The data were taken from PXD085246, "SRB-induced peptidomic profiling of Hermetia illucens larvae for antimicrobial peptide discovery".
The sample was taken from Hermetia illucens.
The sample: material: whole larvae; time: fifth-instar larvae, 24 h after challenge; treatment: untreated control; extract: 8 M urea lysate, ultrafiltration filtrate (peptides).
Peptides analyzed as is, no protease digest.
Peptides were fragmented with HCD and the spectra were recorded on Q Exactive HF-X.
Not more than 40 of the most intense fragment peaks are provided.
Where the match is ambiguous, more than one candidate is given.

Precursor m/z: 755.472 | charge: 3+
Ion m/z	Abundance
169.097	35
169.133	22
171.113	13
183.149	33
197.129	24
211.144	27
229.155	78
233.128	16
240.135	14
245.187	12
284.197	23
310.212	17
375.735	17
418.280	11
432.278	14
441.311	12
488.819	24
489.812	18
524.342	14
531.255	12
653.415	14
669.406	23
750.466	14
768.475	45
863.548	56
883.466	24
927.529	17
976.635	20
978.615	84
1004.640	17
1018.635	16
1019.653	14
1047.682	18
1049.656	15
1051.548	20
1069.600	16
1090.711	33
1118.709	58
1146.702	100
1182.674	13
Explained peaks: 229.155 y2 +PL, 669.406 y7, 768.475 y8 +V, 978.615 y10 +PI, 489.812 y10^2+, 1049.656 y11 +A, 1146.702 y12 +P, 284.197 b3 +VLA, 653.415 b7, 750.466 b8 +P, 375.735 b8^2+, 863.548 b9 +L, 432.278 b9^2+, 976.635 b10 +L, 488.819 b10^2+, 1047.682 b11 +A, 524.342 b11^2+, 1118.709 b12 +A, 1018.635 b22^2+, 211.144 y2-H2O, 1090.711 a12, 169.097 internal-AP, 171.113 internal-VA, 240.135 internal-AAP, 310.212 internal-PIV
Proposed peptides:
1. VLAARAAPLLAAPAPIVAARAAPL (confidence 0.98)
Modifications: none
Monoisotopic mass: 2263.3892 Da
Share of listed intensity explained: 75%
Organism: Hermetia illucens